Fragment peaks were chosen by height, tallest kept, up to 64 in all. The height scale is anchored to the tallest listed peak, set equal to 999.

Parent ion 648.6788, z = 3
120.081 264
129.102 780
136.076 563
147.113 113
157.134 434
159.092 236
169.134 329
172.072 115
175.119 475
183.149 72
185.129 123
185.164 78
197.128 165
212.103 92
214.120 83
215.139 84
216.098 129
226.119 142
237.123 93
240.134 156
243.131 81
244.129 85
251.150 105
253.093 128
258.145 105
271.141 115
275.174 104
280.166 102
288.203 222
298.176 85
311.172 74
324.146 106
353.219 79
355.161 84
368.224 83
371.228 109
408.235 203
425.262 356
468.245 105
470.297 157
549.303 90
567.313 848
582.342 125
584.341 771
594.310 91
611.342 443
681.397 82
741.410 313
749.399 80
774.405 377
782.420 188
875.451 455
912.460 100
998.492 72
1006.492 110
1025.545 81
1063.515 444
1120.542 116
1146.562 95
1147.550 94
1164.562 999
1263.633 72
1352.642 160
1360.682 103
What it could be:
  KELVNPVTGMTYWHIR 99%
Modifications: none
Calculated monoisotopic mass: 1943.0087 Da
Matched intensity: 65%
Bonds covered: 14 of 15
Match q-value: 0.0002
Taxon: Treponema denticola
Stretches of unproven order: K1-E2
Assigned peaks: 175.119 -> y1 +R, 288.203 -> y2 +I, 425.262 -> y3 +H, 611.342 -> y4 +W, 774.405 -> y5 +Y, 875.451 -> y6 +T, 1006.492 -> y7 +M, 1063.515 -> y8 +G, 1164.562 -> y9 +T, 1263.633 -> y10 +V, 1360.682 -> y11 +P, 258.145 -> b2 +KE, 371.228 -> b3 +L, 470.297 -> b4 +V, 584.341 -> b5 +N, 681.397 -> b6 +P, 408.235 -> y3-NH3, 594.310 -> y4-NH3, 240.134 -> b2-H2O, 353.219 -> b3-H2O, 567.313 -> b5-NH3, 169.134 -> PV-CO internal, 197.128 -> PV internal, 212.103 -> NP internal, 214.120 -> VN internal, 251.150 -> HI internal, 280.166 -> PVT-H2O internal, 298.176 -> PVT internal, 311.172 -> VNP internal, 324.146 -> WH internal, 136.076 -> Imm-Y, 159.092 -> Imm-W

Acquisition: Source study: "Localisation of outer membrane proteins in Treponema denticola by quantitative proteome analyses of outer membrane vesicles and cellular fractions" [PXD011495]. The sample analysed here came from Treponema denticola ATCC 35405. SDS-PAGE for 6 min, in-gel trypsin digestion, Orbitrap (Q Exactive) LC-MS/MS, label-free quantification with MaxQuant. Conditions of this sample: strain: ATCC 35405. The protein sample was treated with trypsin for digestion. The mass spectrometer was Q Exactive.